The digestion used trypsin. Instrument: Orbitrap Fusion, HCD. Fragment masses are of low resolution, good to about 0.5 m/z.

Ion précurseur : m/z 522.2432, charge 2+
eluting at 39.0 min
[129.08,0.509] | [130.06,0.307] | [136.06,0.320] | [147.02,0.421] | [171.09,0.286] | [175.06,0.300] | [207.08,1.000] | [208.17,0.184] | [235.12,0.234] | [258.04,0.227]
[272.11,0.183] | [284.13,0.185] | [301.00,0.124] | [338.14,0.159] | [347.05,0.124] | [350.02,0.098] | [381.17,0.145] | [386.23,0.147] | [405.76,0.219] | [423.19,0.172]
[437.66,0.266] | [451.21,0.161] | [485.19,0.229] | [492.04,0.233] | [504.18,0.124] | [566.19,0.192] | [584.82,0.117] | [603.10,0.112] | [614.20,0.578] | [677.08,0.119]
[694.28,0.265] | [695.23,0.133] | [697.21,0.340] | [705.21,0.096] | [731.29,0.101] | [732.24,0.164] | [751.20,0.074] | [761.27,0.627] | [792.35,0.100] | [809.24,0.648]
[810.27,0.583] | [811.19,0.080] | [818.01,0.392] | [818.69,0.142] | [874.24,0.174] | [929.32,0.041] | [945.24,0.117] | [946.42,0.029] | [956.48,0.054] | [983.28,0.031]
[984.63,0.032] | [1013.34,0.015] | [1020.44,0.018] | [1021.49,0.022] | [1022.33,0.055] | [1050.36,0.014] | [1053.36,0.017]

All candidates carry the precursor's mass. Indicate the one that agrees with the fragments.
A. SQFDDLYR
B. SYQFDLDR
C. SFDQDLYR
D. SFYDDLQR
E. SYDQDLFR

C, i.e. SFDQDLYR.

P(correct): 0.99
Peak annotations: 136.06 [imm Y], 175.06 [y1], 207.08 [a2], 235.12 [b2], 284.13 [y4(2+)], 338.14 [y2], 350.02 [b3], 451.21 [y3], 566.19 [y4], 694.28 [y5], 695.23 [y5 isotope], 809.24 [y6], 956.48 [y7]